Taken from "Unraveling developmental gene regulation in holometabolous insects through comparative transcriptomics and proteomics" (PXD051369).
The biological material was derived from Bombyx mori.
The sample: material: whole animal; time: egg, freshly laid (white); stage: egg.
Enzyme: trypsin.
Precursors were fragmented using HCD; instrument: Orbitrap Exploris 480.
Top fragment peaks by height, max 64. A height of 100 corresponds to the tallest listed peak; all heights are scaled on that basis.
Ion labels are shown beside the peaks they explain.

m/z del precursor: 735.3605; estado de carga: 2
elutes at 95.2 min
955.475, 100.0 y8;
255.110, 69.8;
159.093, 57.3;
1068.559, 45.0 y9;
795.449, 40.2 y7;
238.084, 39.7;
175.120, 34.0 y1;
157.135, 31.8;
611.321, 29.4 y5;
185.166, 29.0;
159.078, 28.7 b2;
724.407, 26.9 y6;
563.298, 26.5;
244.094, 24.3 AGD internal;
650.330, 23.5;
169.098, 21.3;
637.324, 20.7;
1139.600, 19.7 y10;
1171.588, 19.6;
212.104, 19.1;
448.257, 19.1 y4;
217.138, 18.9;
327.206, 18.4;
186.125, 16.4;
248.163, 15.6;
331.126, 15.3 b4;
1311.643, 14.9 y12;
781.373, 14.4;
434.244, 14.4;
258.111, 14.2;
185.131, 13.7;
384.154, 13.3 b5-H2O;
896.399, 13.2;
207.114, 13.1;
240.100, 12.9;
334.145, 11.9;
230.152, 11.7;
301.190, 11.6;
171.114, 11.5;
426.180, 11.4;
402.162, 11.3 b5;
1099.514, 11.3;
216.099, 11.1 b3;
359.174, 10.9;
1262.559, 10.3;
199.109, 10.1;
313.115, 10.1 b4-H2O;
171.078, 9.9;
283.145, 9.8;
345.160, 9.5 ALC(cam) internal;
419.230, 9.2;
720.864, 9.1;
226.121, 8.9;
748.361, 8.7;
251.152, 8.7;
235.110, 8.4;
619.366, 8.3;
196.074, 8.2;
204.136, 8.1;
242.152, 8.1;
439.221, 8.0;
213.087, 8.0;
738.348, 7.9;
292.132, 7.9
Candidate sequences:
1) SAGDALC(cam)ALYSSVR [99%]
Modifications: carbamidomethylation on C7 | Chemical formula: C61H100N18O22S | Theoretical neutral mass: 1468.6980 Da | Error: +5.7 ppm | Explained intensity: 37% | Cleavages seen: 10 of 13 | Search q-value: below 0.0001 | Source protein: Hamartin (A0A8R2M171) | Location: 23-36 | Organism: Bombyx mori | Observed mass: 1468.706 Da